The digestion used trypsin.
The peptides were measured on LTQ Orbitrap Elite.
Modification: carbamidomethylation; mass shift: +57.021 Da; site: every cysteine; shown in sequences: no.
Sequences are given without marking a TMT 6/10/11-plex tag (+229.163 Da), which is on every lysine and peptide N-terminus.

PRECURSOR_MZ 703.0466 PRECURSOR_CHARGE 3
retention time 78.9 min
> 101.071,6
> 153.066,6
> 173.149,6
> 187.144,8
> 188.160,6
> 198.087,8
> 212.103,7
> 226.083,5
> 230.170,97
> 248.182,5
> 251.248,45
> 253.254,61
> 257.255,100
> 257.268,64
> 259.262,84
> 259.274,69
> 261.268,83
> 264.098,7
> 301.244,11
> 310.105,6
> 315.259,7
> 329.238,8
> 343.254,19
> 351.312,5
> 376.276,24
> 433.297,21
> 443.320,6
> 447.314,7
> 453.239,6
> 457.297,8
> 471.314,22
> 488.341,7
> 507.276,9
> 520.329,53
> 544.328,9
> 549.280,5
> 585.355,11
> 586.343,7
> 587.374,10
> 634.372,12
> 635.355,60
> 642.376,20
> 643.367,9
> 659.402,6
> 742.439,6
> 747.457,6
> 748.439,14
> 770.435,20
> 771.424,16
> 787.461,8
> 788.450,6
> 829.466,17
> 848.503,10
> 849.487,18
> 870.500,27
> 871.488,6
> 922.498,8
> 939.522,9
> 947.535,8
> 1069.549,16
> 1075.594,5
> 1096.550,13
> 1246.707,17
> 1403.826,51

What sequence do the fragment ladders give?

At charge 3+, a precursor m/z of 703.0466 gives a neutral mass of 2106.118 Da.

y fragments, read from the C-terminus, starting with one water and one proton (19.018):
y1 376.276: +357.258 = K(+229.16)
y2 433.297: +57.021 = G
y3 520.329: +87.032 = S
y4 634.372: +114.043 = N
y5 747.457: +113.085 = L/I
y6 848.503: +101.046 = T
Going from the last y ion to the whole peptide (MH+): 1258.62 = a stretch of undetermined residues

Start at 1.007 (a proton) and follow the b series from the N-terminus:
b1 343.254: +342.247 = L/I with the terminal +229.16
b2 471.314: +128.060 = Q
b3 585.355: +114.041 = N
b4 642.376: +57.021 = G
b5 770.435: +128.059 = Q

Joining the ladders at b 770.435 and y 848.503: 489.19 = a stretch of undetermined residues

Result: LQNGQ(489.19 Da)TLNSGK, incomplete where a mass is shown. L = Leu or Ile.

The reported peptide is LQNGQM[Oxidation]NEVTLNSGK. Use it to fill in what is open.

M[Oxidation]NEV accounts for the 489.19 gap (calc. 489.189).
Its calculated mass is 2106.114 Da, and the precursor gives 2106.118.

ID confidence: confident, 99%
Peak assignments: cleaved tag (230.17); y3 (520.33); y1 (376.28); b2 (471.31); y2 (433.30); b5 (770.44); b4 (642.38); b1 (343.25); y4 (634.37); b3 (585.36); y6 (848.50); a1 (315.26); a2 (443.32); y5 (747.46); Q immonium (101.07); a5 (742.44)